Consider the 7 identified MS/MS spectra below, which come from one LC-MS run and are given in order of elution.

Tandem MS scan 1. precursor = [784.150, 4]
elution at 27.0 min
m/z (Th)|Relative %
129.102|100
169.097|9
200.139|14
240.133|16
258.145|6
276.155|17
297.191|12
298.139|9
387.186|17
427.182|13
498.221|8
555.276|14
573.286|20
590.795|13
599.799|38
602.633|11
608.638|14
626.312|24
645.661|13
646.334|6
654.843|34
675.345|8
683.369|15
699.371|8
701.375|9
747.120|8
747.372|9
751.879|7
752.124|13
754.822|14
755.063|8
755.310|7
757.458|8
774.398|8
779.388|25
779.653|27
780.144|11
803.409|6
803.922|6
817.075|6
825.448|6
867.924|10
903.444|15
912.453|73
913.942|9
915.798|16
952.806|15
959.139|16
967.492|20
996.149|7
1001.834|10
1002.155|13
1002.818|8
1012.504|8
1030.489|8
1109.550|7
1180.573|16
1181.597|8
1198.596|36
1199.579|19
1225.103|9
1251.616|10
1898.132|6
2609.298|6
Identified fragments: y(2) +EK 276.155, y(5) +PAE 573.286, y(6) +K 701.375, y(9) +EEA 1030.489, y(11) +PA 1198.596, y(11)^2+ 599.799, y(13)^2+ +AK 699.371, y(17)^2+ 912.453, y(17)^3+ 608.638, y(23)^2+ 1225.103, y(23)^3+ 817.075, y(26)^3+ +PAK 915.798, y(28)^3+ +EE 1001.834, b(2) +KE 258.145, b(3) +E 387.186, b(5) +PA 555.276, b(6) +K 683.369, b(10) 1109.550, b(11) +A 1180.573, b(11)^2+ 590.795, b(12)^2+ +K 654.843, b(15)^2+ +PAE 803.409, b(16)^2+ +E 867.924, b(17)^2+ +A 903.444, b(17)^3+ 602.633, b(18)^2+ +K 967.492, b(27)^3+ 952.806, y(1)-H2O 129.102, y(9)-H2O 1012.504, b(2)-H2O 240.133, b(12)-NH3^2+ 646.334, prec-NH3^4+ 779.388, internal PA 169.097, internal AK 200.139, internal PAK 297.191, internal EPA 298.139, internal EEPA 427.182, internal PAEEA 498.221, internal PAEEAK 626.312
Plausible peptides:
- KEEPAKPAEEAKPAEEAKPAEEAKPAEEK via the M+2 peak 0.99

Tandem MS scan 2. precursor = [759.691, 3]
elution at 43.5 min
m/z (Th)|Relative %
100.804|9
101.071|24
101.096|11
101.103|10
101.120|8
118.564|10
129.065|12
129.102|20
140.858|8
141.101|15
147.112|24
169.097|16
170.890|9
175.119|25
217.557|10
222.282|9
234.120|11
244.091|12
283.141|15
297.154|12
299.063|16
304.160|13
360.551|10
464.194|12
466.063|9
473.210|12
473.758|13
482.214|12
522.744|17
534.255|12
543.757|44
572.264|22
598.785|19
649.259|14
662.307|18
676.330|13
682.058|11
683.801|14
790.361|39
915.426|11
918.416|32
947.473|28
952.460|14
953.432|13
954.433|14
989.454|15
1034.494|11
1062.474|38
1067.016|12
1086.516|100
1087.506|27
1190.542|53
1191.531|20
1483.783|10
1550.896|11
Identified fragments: y(1) +R 175.119, y(2) +E 304.160, y(4) +TE 534.255, y(5) +Q 662.307, y(6) +Q 790.361, y(7) +Q 918.416, y(8) +A 989.454, y(9) +P 1086.516, y(9)^2+ 543.757, y(16)^2+ 952.460, b(2) +AG 129.065, b(3) +D 244.091, b(9)^2+ 482.214, b(10) +V 1062.474, b(11) +Q 1190.542, y(10)-H2O^2+ 598.785, y(15)-NH3^2+ 915.426, b(9)-H2O^2+ 473.210, b(10)-H2O^2+ 522.744, a(2) 101.071, internal PA-CO 141.101, internal PA 169.097, internal QPA 297.154
Plausible peptides:
- AGDEGFRETVQPAQQQTEER via the M+1 peak 0.99

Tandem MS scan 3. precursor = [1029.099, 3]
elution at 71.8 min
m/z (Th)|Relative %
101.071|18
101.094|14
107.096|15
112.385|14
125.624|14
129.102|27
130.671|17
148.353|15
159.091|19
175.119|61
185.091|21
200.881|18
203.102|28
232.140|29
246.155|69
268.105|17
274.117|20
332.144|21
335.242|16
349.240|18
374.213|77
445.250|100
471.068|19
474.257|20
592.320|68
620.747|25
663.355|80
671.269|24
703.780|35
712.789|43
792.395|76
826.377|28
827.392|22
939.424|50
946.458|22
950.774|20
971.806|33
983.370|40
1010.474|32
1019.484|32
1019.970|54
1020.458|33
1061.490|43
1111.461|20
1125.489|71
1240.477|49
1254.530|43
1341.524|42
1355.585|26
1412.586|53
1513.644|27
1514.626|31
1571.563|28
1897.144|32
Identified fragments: y(1) +R 175.119, y(2) +A 246.155, y(3) +Q 374.213, y(4) +A 445.250, y(5) +F 592.320, y(6) +A 663.355, y(7) +E 792.395, y(8) +M(ox) 939.424, y(9) +A 1010.474, y(10) +D 1125.489, y(11) +E 1254.530, y(12) +T 1355.585, y(13) +G 1412.586, y(14) +T 1513.644, b(2) +SW 274.117, b(8) 983.370, b(9) +Q 1111.461, b(10) +E 1240.477, b(10)^2+ 620.747, b(11) +T 1341.524, b(11)^2+ 671.269, y(10)-CH4SO 1061.490, b(12)-H2O^2+ 712.789, internal TT-H2O 185.091, internal TT 203.102, internal ETT 332.144, immonium Q 101.071, immonium W 159.091
Plausible peptides:
- SWEAHQEDQETTETGTEDAM(ox)EAFAQAR via the M+1 peak 0.99

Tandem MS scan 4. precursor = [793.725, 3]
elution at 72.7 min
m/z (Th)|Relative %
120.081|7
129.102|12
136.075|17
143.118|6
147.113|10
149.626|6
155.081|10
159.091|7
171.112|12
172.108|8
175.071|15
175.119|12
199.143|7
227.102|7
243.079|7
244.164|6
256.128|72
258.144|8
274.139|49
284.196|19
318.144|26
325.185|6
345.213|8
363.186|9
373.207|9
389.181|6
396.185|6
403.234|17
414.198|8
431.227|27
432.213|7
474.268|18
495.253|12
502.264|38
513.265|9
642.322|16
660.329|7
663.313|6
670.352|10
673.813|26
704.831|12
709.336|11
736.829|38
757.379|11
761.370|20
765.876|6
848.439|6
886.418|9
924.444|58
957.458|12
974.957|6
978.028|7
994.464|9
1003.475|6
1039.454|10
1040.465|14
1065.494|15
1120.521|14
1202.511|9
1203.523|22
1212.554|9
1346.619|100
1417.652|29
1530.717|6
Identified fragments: y(1) +K 147.113, y(3) +SE 363.186, y(6) +GHL 670.352, y(7) +S 757.379, y(8) +E 886.418, y(9) +A 957.458, y(10) +Y 1120.521, y(12) +PE 1346.619, y(12)^2+ 673.813, y(13) +A 1417.652, y(13)^2+ 709.336, y(14) +L 1530.717, y(14)^2+ 765.876, y(17)^2+ +PGY 924.444, y(18)^2+ +T 974.957, y(19)^2+ +G 1003.475, b(2) +SS 175.071, b(3) +V 274.139, b(4) +V 373.207, y(1)-H2O 129.102, y(2)-H2O 258.144, y(19)-H2O^2+ 994.464, b(3)-H2O 256.128, b(6)-H2O 513.265, a(4) 345.213, internal PG 155.081, internal VV 199.143, internal PE 227.102, internal PGY 318.144, internal PGYL 431.227, internal PGYLA 502.264, immonium Y 136.075
Plausible peptides:
- SSVVGTPGYLAPEYAESGHLSEK via the M+1 peak 0.99

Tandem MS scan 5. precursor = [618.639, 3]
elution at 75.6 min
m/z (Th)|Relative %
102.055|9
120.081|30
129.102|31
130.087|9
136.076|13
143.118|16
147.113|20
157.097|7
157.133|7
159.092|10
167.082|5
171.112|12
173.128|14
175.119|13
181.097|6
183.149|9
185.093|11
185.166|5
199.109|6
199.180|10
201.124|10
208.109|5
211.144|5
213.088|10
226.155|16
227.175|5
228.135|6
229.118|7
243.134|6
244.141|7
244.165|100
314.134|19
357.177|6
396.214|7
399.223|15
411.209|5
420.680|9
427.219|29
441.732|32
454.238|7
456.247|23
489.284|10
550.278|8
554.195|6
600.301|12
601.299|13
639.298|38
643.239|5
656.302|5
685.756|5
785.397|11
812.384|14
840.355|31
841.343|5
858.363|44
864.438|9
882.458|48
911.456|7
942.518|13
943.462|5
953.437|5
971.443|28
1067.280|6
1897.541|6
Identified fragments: y(1) +K 147.113, y(2) +P 244.165, y(4) +PD 456.247, y(7) +SEI 785.397, y(8) +P 882.458, y(8)^2+ 441.732, b(2) +KP 226.155, b(5) +EDW 656.302, b(7) +DS 858.363, b(8) +I 971.443, y(1)-H2O 129.102, y(1)-NH3 130.087, y(8)-H2O 864.438, b(7)-H2O 840.355, b(7)-NH3 841.343, b(7)-H2O^2+ 420.680, b(8)-H2O 953.437, internal PS-CO 157.097, internal PS-H2O 167.082, internal SI-CO 173.128, internal IP-CO 183.149, internal PS 185.093, internal SI 201.124, internal IP 211.144, internal PD 213.088, internal EI 243.134, internal PSE 314.134, internal IPSE 427.219, internal PSEIPD 639.298, internal PEDWD 643.239, immonium E 102.055, immonium W 159.092
Plausible peptides:
- KPEDWDSIPSEIPDPK via the M+1 peak 0.99

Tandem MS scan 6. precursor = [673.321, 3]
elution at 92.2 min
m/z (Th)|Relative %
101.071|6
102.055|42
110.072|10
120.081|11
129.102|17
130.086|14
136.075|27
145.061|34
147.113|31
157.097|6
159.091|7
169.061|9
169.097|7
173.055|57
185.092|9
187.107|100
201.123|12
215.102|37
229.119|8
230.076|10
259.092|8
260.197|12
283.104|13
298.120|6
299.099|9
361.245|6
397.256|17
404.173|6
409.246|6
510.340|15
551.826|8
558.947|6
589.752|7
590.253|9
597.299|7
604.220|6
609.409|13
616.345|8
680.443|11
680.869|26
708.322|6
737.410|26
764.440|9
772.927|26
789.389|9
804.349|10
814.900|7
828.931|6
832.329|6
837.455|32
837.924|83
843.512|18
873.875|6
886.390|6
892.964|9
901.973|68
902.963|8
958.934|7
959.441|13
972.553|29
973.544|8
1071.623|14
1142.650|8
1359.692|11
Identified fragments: y(1) +K 147.113, y(2) +L 260.197, y(3) +H 397.256, y(4) +L 510.340, y(5) +V 609.409, y(6) +A 680.443, y(7) +Y 843.512, y(8) +E 972.553, y(9) +V 1071.623, y(10) +A 1142.650, y(12) +GC(cam) 1359.692, y(14)^2+ +SM 789.389, y(15)^2+ +P 837.924, y(15)^3+ 558.947, b(1) +(carb)-E 173.055, b(2) +G 230.076, y(1)-H2O 129.102, y(1)-NH3 130.086, y(15)-H2O^2+ 828.931, a(1) 145.061, internal PSMGC(cam)A 604.220, immonium E 102.055, immonium H 110.072, immonium Y 136.075
Plausible peptides:
- (carb)-EGNPSMGC(cam)AVEYAVLHLK 0.90

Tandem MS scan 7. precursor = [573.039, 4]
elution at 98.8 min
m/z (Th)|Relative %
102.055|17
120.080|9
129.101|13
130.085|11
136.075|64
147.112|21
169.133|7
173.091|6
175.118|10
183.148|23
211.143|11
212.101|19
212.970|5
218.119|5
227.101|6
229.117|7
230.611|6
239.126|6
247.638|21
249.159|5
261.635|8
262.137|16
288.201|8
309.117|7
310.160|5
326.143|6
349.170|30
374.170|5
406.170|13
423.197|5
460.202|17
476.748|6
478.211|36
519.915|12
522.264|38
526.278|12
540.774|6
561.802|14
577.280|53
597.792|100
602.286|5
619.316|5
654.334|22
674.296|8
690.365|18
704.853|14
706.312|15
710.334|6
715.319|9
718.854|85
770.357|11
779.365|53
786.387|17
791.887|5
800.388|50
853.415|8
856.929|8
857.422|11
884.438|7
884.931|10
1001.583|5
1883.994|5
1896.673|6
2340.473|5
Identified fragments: y(1) +K 147.112, y(2) +D 262.137, y(3) +S 349.170, y(4) +E 478.211, y(5) +V 577.280, y(6) +L 690.365, y(7) +Y 853.415, y(11)^2+ 674.296, y(13)^2+ +PL 779.365, y(15)^2+ +PI 884.438, b(2) +NP 212.101, b(3) +N 326.143, b(4) +P 423.197, b(5) +V 522.264, b(6) +P 619.316, y(1)-H2O 129.101, y(1)-NH3 130.085, y(4)-H2O 460.202, y(13)-H2O^2+ 770.357, b(3)-NH3 309.117, b(4)-NH3 406.170, b(6)-NH3 602.286, internal PI-CO 183.148, internal PI 211.143, internal VE 229.117, immonium E 102.055, immonium Y 136.075
Plausible peptides:
- NPNPVPIPLVDIEYLVESDK plus a calcium ion in place of two protons (+37.947 Da), site not determined 0.90

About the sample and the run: The origin of the sample is Marchantia polymorpha. The sample: run type: fraction series; material: thallus with rhizoids; pooled conditions: Tak-1, Tak-2, Mpfer-1, Mpmri-1; extract: strong cation exchange fractionation; fraction: SCX fraction 7. Proteins were proteolysed with trypsin. Measured on Q Exactive Plus (HCD).